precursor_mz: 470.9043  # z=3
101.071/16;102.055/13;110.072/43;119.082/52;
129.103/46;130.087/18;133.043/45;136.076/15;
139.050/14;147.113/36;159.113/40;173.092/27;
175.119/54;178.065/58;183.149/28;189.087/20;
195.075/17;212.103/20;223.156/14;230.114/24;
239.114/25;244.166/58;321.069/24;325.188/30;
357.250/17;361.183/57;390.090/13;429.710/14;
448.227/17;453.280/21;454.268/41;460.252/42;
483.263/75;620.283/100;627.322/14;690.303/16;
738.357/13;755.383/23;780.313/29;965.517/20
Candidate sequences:
#1 TQSEPIQNHQTK, strong, 90%
Chemical formula: C58H95N19O22
Monoisotopic mass: 1409.6899 Da
Error: +0.8 ppm
Bond coverage: 5 of 11
From protein: Sideroflexin 4 (SFXN4, A0A8V0X4R5)
Residues: 150-161
Organism: Gallus gallus
Precursor neutral mass: 1409.691 Da
Order not shown by the fragments: T1-Q2, S3-E4, P5-I6, N8-T11
Peak identities: 147.11 y1; 627.32 y5; 755.38 y6; 965.52 y8; 483.26 y8^2; 230.11 b2; 129.10 y1-H2O; 130.09 y1-NH3; 738.36 y6-NH3; 212.10 b2-H2O; 101.07 Q immonium; 102.06 E immonium; 110.07 H immonium
Likely co-fragmented peptide: C[Carbamidomethyl]C[Carbamidomethyl]C[Carbamidomethyl]VADR, 2+, precursor 470.68. Ions: 175.12 y1; 321.07 b2; 361.18 y3; 460.25 y4; 620.28 y5; 780.31 y6

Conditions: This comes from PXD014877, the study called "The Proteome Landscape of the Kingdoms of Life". Conditions of this sample: organism: Gallus gallus; fraction: high-pH fraction 7. The digesting enzyme was trypsin. Recorded with HCD fragmentation (instrument: Q Exactive).